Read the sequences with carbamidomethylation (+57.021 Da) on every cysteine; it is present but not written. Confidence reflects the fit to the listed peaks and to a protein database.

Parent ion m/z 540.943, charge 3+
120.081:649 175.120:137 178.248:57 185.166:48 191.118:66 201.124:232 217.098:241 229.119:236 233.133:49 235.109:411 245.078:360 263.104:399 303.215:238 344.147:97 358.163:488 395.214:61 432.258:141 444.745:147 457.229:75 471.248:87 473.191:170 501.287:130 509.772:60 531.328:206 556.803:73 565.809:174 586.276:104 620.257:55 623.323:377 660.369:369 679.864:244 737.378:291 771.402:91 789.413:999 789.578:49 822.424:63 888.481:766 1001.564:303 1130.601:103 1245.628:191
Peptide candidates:
#1 FDIDELVEEVEKR, 99%
Modifications: none | Calculated monoisotopic mass: 1619.8043 Da | Source protein: Probable clathrin heavy chain 1 (chc-1, P34574) | Protein's organism: Caenorhabditis elegans | Observed mass: 1619.807 Da
Peaks accounted for:
789.413: y6
888.481: y7
120.081: F immonium
358.163: internal IDE
235.109: a2
263.104: b2
623.323: y10++
660.369: y5
245.078: internal DE
1001.564: y8
737.378: y12++
679.864: y11++
303.215: y2
229.119: internal DI
201.124: internal DI-CO
531.328: y4
1245.628: y10
565.809: y9++
473.191: internal DIDE
444.745: y7++
432.258: y3
175.120: y1
501.287: y8++
1130.601: y9
344.147: internal DID
771.402: y6-H2O
471.248: internal IDEL
457.229: internal DELV
556.803: y9-H2O++
395.214: y6++
620.257: b5

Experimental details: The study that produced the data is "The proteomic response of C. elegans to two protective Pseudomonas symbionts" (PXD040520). Sample source (organism): Caenorhabditis elegans. Conditions of this sample: material: whole body; genotype: wild type; treatment: Escherichia coli OP50 (control); time: 12 h post L4 (young adult); medium: peptone-free medium plates. Proteolysis was carried out with trypsin. Note that the data were acquired on Orbitrap Fusion Lumos with HCD fragmentation.